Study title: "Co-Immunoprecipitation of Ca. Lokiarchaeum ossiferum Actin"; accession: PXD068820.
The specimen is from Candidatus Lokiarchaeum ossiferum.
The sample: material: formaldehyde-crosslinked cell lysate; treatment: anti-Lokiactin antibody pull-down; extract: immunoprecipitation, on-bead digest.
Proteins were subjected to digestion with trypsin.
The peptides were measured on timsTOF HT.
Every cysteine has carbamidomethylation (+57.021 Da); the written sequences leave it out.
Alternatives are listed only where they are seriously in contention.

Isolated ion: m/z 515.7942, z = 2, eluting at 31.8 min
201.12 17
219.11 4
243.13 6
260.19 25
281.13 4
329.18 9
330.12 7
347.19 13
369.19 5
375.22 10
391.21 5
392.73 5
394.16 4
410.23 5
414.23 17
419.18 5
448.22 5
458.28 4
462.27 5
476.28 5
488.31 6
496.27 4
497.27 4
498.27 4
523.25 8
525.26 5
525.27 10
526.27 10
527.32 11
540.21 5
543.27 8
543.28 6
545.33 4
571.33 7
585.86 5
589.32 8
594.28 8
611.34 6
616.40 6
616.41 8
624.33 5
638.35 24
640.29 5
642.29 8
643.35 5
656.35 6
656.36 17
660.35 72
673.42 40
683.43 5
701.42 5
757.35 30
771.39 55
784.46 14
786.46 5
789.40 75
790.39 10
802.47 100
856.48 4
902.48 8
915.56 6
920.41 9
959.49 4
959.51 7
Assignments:
260.19	y2 +LK
375.22	y3 +D
488.31	y4 +I
616.41	y5 +K
673.42	y6 +G
802.47	y7 +E
915.56	y8 +L
458.28	y8²⁺
543.28	b5
656.36	b6 +I
771.39	b7 +D
784.46	y7-H2O
392.73	y7-H2O²⁺
525.27	b5-H2O
638.35	b6-H2O
201.12	a2
414.23	int. GKID
ID: DLEGKIDLK
Confidence in the match: 99%
Runners-up: none in contention
Modified residues: none
Mass error: +3.1 ppm
Backbone bonds with an ion: 7 of 8
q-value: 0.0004
Observed mass: 1029.574 Da
Another precursor seems to contribute: AGLEAEIEAK (2+), giving y3 347.19, y5 589.32, y6 660.35, y7 789.40, y8 902.48, y9 959.51